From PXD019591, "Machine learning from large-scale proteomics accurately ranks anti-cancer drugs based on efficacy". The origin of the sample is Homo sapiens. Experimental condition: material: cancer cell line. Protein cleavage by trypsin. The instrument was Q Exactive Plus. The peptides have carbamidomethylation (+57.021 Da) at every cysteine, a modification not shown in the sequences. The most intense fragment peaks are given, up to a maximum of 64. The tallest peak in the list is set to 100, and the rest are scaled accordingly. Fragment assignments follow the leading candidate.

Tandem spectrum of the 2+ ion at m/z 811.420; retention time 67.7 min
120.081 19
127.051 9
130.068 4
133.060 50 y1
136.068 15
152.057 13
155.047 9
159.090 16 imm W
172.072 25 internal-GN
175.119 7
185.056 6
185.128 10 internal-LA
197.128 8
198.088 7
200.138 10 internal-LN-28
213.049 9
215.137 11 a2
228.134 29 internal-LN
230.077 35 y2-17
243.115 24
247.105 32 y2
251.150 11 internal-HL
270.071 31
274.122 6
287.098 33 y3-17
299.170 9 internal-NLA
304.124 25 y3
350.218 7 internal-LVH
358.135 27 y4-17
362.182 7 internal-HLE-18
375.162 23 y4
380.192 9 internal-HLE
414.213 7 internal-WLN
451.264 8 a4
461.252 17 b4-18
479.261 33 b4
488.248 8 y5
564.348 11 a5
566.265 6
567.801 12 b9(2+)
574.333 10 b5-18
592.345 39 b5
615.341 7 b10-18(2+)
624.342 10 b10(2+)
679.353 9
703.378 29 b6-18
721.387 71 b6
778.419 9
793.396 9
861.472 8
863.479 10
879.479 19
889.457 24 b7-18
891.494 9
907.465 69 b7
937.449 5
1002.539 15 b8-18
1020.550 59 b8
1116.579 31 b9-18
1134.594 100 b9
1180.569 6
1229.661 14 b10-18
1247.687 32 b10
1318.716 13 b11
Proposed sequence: ELVHLEWLNLAGNN (prob. 0.95)
Calculated monoisotopic mass: 1620.8260 Da; Bond coverage: 10 of 13; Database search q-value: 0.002; Specificity: one end was not made by the enzyme